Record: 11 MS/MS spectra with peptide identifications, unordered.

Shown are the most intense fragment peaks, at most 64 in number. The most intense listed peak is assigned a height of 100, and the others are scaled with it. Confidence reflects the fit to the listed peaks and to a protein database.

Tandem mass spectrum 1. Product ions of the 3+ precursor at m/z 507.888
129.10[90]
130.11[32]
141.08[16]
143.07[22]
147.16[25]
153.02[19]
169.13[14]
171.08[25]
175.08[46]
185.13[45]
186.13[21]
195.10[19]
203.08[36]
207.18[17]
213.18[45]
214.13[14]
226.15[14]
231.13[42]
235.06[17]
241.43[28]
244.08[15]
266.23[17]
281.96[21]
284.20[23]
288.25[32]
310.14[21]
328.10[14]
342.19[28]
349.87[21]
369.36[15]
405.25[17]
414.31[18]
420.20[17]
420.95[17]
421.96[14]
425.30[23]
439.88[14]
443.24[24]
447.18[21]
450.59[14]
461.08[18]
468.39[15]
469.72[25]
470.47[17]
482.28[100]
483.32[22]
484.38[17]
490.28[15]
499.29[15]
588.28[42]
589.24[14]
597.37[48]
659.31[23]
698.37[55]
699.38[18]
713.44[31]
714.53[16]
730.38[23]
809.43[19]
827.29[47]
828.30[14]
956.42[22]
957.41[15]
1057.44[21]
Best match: M[Oxidation]STETEETDGHLR
Assignment confidence: 0.99
Calculated monoisotopic mass: 1520.6413 Da
Bond coverage: 10 of 12
Order not fixed by the main ion series: M1-S2, T3-E4
Interpreted peaks:
175.08	y1
207.18	a2
213.18	y3^2+
235.06	b2
288.25	y2
349.87	y6^2+
414.31	y7^2+
425.30	y3
447.18	b4-18
482.28	y4
483.32	y4 13C
597.37	y5
698.37	y6
699.38	y6 13C
809.43	y7-18
827.29	y7
828.30	y7 13C
956.42	y8
957.41	y8 13C
1057.44	y9

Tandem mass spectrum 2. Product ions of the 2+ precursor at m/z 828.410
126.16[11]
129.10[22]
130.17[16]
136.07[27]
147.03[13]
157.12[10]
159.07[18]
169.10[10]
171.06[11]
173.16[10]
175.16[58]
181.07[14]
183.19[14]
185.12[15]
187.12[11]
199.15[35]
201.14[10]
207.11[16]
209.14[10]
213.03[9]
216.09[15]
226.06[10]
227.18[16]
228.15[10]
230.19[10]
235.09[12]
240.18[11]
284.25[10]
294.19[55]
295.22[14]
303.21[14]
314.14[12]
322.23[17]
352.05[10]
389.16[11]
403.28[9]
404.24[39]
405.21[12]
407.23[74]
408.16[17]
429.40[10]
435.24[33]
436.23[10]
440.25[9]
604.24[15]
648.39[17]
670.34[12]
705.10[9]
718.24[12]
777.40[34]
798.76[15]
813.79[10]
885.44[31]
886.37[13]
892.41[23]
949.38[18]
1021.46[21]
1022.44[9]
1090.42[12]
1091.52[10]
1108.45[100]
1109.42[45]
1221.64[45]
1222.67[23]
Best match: [Ammonia-loss]-QPLLLSEDEEDTKR
Assignment confidence: 0.99
Calculated monoisotopic mass: 1654.8050 Da
Bond coverage: 11 of 13
Order not fixed by the main ion series: Q1-P2, E10-D11
Interpreted peaks:
157.12	y1-18
175.16	y1
181.07	a2
209.14	b2
294.19	a3
303.21	y2
322.23	b3
404.24	y3
405.21	y3 13C
407.23	a4
435.24	b4
436.23	b4 13C
648.39	y5
777.40	y6
892.41	y7
1021.46	y8
1022.44	y8 13C
1108.45	y9
1109.42	y9 13C
1221.64	y10
1222.67	y10 13C

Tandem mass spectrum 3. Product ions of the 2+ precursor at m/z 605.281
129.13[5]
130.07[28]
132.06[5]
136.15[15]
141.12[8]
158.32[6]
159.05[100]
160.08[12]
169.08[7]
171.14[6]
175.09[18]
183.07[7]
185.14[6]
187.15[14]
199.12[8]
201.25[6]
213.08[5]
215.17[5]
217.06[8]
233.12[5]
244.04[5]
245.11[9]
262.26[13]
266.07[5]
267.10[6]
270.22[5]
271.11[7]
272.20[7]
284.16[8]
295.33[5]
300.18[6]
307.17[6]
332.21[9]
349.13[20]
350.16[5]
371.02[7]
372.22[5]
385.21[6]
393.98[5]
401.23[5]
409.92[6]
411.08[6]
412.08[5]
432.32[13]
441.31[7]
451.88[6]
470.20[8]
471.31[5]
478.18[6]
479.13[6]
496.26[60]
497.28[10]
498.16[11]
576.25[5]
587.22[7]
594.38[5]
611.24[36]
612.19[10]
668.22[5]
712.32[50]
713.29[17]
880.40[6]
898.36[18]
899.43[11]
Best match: [Ammonia-loss]-QSIWTDFSSR
Assignment confidence: 0.99
Calculated monoisotopic mass: 1208.5462 Da
Bond coverage: 8 of 9
Order not fixed by the main ion series: Q1-S2
Interpreted peaks:
159.05	imm. W
171.14	a2
175.09	y1
199.12	b2
244.04	y2-18
245.11	y2-17
262.26	y2
284.16	a3
332.21	y3-17
349.13	y3
350.16	y3 13C
470.20	a4
478.18	y4-18
479.13	y4-17
496.26	y4
497.28	y4 13C
498.16	b4
611.24	y5
612.19	y5 13C
712.32	y6
713.29	y6 13C
880.40	y7-18
898.36	y7
899.43	y7 13C

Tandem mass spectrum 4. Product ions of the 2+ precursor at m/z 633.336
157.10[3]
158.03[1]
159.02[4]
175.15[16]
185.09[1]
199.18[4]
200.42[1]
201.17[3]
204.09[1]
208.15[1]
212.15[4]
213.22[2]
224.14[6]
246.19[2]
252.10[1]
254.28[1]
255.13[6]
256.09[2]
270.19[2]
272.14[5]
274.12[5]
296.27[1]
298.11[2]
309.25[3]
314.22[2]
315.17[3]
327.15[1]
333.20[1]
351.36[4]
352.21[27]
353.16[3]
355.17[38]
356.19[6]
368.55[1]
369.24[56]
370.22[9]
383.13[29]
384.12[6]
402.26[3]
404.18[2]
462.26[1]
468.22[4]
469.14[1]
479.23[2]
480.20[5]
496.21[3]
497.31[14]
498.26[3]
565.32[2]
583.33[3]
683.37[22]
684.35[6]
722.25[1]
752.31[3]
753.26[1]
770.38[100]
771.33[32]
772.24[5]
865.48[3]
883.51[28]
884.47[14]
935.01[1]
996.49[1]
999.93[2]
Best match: [Ammonia-loss]-QSALISWQPPR
Assignment confidence: 0.99
Calculated monoisotopic mass: 1264.6564 Da
Bond coverage: 9 of 10
Order not fixed by the main ion series: Q1-S2
Interpreted peaks:
157.10	y1-18
159.02	imm. W
175.15	y1
199.18	b2
255.13	y2-17
270.19	b3
272.14	y2
352.21	y3-17
353.16	y3-17 13C
355.17	a4
369.24	y3
370.22	y3 13C
383.13	b4
384.12	b4 13C
480.20	y4-17
496.21	b5
497.31	y4
498.26	y4 13C
565.32	b6-18
583.33	b6
683.37	y5
684.35	y5 13C
770.38	y6
771.33	y6 13C
865.48	y7-18
883.51	y7
884.47	y7 13C

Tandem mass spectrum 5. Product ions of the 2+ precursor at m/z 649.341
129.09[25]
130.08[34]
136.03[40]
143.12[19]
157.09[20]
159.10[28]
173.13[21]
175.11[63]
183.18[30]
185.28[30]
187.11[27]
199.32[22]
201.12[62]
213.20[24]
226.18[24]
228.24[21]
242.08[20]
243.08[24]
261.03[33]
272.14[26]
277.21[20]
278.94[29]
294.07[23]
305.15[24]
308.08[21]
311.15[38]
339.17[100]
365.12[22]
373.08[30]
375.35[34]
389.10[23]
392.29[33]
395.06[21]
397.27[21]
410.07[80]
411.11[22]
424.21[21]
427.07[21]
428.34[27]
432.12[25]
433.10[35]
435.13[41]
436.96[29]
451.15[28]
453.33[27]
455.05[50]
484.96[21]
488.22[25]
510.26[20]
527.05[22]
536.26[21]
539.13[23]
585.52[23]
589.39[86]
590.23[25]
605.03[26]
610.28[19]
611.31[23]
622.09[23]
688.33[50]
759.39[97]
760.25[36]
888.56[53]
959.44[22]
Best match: [Gln->pyro-Glu]-QNLAEAVTLAER
Assignment confidence: 0.99
Calculated monoisotopic mass: 1296.6674 Da
Bond coverage: 9 of 11
Order not fixed by the main ion series: Q1-N2, A10-E11
Interpreted peaks:
157.09	y1-18
175.11	y1
226.18	b2
311.15	a3
339.17	b3
375.35	y3
392.29	b4-18
410.07	b4
411.11	b4 13C
488.22	y4
539.13	b5
589.39	y5
590.23	y5 13C
610.28	b6
688.33	y6
759.39	y7
760.25	y7 13C
888.56	y8
959.44	y9

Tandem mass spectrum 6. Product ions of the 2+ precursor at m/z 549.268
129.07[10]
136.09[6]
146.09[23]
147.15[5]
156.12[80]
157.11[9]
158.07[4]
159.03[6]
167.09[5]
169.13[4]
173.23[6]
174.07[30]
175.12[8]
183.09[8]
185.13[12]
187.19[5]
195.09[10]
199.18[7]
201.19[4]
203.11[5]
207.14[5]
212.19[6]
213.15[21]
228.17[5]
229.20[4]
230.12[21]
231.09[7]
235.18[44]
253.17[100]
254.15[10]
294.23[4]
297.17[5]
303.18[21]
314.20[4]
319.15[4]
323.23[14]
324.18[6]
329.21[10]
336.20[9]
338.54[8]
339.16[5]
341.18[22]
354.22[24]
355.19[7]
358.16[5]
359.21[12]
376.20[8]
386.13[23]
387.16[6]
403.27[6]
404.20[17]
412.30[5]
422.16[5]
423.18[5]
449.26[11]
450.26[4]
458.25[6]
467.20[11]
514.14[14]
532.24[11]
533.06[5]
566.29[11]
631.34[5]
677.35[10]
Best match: [Acetyl]-METQVLTPH
Assignment confidence: 0.99
Calculated monoisotopic mass: 1096.5223 Da
Bond coverage: 8 of 8
Order not fixed by the main ion series: none
Interpreted peaks:
146.09	a1
156.12	y1
174.07	b1
235.18	y2-18
253.17	y2
303.18	b2
336.20	y3-18
354.22	y3
355.19	y3 13C
376.20	a3
386.13	b3-18
404.20	b3
449.26	y4-18
450.26	y4-18 13C
467.20	y4
514.14	b4-18
532.24	b4
533.06	b4 13C
566.29	y5
631.34	b5
677.35	y6-17

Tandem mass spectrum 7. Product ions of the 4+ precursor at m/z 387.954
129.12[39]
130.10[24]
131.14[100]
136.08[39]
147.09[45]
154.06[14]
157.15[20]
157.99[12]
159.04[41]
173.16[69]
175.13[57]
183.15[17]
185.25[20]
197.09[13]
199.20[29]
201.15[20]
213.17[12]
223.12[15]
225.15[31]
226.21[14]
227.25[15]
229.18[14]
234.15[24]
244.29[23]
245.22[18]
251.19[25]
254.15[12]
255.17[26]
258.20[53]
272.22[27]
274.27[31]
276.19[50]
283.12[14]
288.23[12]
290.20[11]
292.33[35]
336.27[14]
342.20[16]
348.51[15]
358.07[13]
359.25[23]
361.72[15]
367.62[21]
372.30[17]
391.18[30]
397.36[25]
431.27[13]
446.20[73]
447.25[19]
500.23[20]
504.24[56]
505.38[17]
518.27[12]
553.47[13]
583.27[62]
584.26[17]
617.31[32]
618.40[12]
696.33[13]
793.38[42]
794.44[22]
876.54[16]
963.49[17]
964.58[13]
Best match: ASLLHSM[Oxidation]PLHSSPR
Assignment confidence: 0.99
Calculated monoisotopic mass: 1547.7878 Da
Bond coverage: 7 of 13
Order not fixed by the main ion series: A1-S2, L3-M7, S12-P13
Interpreted peaks:
131.14	a2
159.04	b2
175.13	y1
254.15	b3-18 or y2-18
255.17	y2-17
272.22	y2 or b3
292.33	y5^2+
342.20	y3-17
359.25	y3
397.36	y7^2+
446.20	y4
447.25	y4 13C
504.24	b5-18
505.38	b5-18 13C
583.27	y5
584.26	y5 13C
696.33	y6
793.38	y7
794.44	y7 13C

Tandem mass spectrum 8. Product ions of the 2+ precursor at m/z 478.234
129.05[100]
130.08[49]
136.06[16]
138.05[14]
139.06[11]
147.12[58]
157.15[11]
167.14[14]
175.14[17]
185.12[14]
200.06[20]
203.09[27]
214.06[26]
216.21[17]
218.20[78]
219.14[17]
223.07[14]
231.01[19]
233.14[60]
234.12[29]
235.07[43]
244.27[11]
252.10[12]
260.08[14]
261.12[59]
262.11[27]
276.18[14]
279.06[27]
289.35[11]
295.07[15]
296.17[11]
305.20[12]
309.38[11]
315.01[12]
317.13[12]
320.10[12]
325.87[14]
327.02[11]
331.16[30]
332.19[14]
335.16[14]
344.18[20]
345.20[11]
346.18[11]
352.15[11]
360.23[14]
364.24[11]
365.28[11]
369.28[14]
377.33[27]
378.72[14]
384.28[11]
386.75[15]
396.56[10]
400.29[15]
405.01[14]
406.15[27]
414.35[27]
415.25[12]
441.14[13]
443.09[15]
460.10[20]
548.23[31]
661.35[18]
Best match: M[Oxidation]M[Oxidation]LAAATSK
Assignment confidence: 0.99
Calculated monoisotopic mass: 954.4514 Da
Bond coverage: 6 of 8
Order not fixed by the main ion series: none
Interpreted peaks:
129.05	y1-18
147.12	y1
234.12	y2
295.07	b2
317.13	y3-18
331.16	y7^2+
335.16	y3
406.15	y4
548.23	y6
661.35	y7

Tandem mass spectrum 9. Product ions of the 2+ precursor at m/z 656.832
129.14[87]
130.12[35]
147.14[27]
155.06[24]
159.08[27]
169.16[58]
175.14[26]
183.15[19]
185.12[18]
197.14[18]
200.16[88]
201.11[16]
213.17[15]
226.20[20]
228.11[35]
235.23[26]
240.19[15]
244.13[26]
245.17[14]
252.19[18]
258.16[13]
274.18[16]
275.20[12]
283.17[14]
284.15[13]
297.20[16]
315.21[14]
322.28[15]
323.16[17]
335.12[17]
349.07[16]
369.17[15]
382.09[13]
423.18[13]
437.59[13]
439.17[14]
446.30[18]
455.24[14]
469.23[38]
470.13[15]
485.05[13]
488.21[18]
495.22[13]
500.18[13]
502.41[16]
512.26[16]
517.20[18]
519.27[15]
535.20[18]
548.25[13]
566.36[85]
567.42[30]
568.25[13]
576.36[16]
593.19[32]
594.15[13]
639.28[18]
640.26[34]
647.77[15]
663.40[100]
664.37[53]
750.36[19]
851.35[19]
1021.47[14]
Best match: NLSM[Oxidation]TSPPPGPAK
Assignment confidence: 0.99
Calculated monoisotopic mass: 1311.6493 Da
Bond coverage: 7 of 12
Order not fixed by the main ion series: N1-L2, S3-M4, P9-A12
Interpreted peaks:
129.14	y1-18
147.14	y1
200.16	a2
228.11	b2
297.20	y3-18 or b3-18
315.21	y3 or b3
469.23	y5
470.13	y5 13C
535.20	a5
566.36	y6
567.42	y6 13C
647.77	prec-18^2+
663.40	y7
664.37	y7 13C
750.36	y8
851.35	y9

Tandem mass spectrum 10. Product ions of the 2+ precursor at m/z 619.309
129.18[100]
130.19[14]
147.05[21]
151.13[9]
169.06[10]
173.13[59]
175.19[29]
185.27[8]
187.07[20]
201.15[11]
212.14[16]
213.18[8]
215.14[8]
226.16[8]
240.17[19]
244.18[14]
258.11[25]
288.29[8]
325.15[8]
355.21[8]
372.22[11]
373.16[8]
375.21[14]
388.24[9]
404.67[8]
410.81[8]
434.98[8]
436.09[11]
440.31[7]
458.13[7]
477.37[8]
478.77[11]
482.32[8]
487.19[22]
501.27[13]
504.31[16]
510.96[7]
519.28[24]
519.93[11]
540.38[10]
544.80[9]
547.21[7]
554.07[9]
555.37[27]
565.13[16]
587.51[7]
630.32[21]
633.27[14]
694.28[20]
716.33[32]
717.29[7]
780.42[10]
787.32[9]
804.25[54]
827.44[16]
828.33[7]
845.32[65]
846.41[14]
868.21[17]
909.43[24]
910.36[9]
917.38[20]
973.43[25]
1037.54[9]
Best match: SLKEM[Oxidation]EESIR
Assignment confidence: 0.99
Calculated monoisotopic mass: 1236.6020 Da
Bond coverage: 8 of 9
Order not fixed by the main ion series: S1-L2
Interpreted peaks:
173.13	a2
175.19	y1
201.15	b2
288.29	y2
375.21	y3
440.31	b4-18
458.13	b4
487.19	y4-17
504.31	y4
519.28	y8^2+
633.27	y5
716.33	b6-18
780.42	y6
845.32	b7-18
909.43	y7
910.36	y7 13C
1037.54	y8

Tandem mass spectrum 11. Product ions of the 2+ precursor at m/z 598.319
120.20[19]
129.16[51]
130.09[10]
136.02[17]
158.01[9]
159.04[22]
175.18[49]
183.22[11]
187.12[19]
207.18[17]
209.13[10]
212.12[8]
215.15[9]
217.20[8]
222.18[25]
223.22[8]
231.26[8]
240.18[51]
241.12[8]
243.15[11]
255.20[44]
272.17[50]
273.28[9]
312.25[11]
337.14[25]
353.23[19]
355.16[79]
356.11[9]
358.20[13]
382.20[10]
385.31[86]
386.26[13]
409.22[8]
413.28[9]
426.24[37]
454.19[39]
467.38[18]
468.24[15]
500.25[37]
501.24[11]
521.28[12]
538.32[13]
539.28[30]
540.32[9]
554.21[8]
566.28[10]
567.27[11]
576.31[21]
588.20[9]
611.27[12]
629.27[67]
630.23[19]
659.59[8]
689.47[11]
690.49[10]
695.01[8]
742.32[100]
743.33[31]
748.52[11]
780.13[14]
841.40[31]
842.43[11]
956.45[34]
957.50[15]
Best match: [Dehydrated]-EKDVLEDIPR
Assignment confidence: 0.99
Calculated monoisotopic mass: 1194.6245 Da
Bond coverage: 8 of 9
Order not fixed by the main ion series: E1-K2
Interpreted peaks:
158.01	y1-17
175.18	y1
212.12	a2
222.18	b2-18
240.18	b2
272.17	y2
337.14	b3-18
355.16	b3
356.11	b3 13C
385.31	y3
386.26	y3 13C
426.24	a4
454.19	b4
500.25	y4
501.24	y4 13C
567.27	b5
611.27	y5-18
629.27	y5
630.23	y5 13C
742.32	y6
743.33	y6 13C
841.40	y7
842.43	y7 13C
956.45	y8
957.50	y8 13C

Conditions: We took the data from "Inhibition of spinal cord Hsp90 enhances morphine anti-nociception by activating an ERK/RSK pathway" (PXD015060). Taxon: Mus musculus. The study asks how inhibiting Hsp90 in the spinal cord changes mu-opioid receptor signaling and morphine pain relief in mice. For proteomics, spinal cord lysates from mice treated intrathecally with the Hsp90 inhibitor 17-AAG or with vehicle (3 mice each) were compared by label-free quantitative proteomics. The mass spectrometer used for acquisition was Orbitrap Fusion Lumos. Low-resolution MS/MS; allow 0.5 m/z on fragment masses.